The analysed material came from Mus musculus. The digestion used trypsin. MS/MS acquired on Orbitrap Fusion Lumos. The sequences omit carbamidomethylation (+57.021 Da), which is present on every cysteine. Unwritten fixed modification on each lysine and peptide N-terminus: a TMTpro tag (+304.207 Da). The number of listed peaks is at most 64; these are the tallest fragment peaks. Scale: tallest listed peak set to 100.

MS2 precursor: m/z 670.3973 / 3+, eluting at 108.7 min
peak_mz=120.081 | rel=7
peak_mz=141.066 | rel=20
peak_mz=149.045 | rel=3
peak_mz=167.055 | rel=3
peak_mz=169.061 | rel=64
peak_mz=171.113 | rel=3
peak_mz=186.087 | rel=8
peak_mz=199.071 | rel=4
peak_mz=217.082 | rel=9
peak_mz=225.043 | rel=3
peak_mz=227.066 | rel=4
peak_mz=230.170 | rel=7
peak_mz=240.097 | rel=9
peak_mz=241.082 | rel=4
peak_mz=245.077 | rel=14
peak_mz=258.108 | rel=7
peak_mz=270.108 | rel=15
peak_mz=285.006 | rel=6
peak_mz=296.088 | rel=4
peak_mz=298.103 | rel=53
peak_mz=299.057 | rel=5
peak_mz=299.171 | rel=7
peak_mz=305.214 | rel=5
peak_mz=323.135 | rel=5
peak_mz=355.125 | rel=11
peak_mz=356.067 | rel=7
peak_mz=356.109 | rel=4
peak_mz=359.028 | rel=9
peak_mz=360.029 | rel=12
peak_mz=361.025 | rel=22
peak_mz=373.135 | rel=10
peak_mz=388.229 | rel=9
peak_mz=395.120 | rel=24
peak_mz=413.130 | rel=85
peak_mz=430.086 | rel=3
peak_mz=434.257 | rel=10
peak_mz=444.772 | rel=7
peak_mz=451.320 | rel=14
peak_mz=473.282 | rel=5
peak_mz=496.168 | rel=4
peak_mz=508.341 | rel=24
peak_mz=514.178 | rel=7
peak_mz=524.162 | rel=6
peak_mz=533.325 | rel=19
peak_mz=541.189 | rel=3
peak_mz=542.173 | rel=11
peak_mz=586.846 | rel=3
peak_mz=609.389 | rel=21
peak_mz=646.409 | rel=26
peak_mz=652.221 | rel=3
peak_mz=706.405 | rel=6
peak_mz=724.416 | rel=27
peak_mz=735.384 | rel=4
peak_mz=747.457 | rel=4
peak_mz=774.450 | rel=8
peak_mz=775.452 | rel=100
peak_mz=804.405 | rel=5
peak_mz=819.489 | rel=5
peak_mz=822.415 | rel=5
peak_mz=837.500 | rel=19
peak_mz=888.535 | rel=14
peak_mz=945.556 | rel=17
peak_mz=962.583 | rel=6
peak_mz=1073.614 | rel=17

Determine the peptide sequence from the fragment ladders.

For precursor m/z 670.3973 and charge 3+: neutral mass 2008.170 Da.

y ladder from the C-terminus, baseline water + proton = 19.018:
y1 451.320: +432.302 = K(+304.21)
y2 508.341: +57.021 = G
y3 609.389: +101.048 = T
y4 724.416: +115.027 = D
y5 837.500: +113.084 = L/I
Delta (MH+ - last y): 1171.68 = residues left unassigned

The b ladder begins at 1.007 (a proton) and is read from the N-terminus:
b1 434.257: +433.250 = E with the terminal +304.21
b2 533.325: +99.068 = V
b3 646.409: +113.084 = L/I
b4 775.452: +129.043 = E
b5 888.535: +113.083 = L/I
b6 945.556: +57.021 = G
b7 1073.614: +128.058 = Q

From b 1073.614, y 837.500 and the neutral mass: 99.07 = V

The matched peptide reads EVLELGQVLDTGK and has a calculated mass of 2008.170 Da. These steps cannot tell L from I.

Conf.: very high, 99%
Assignments: 299.171 (LGQ internal), 305.214 (cleaved tag), 434.257 (b1), 451.320 (y1), 508.341 (y2), 533.325 (b2), 609.389 (y3), 646.409 (b3), 706.405 (y4-H2O), 724.416 (y4), 747.457 (a4), 775.452 (b4), 819.489 (y5-H2O), 837.500 (y5), 888.535 (b5), 945.556 (b6), 1073.614 (b7)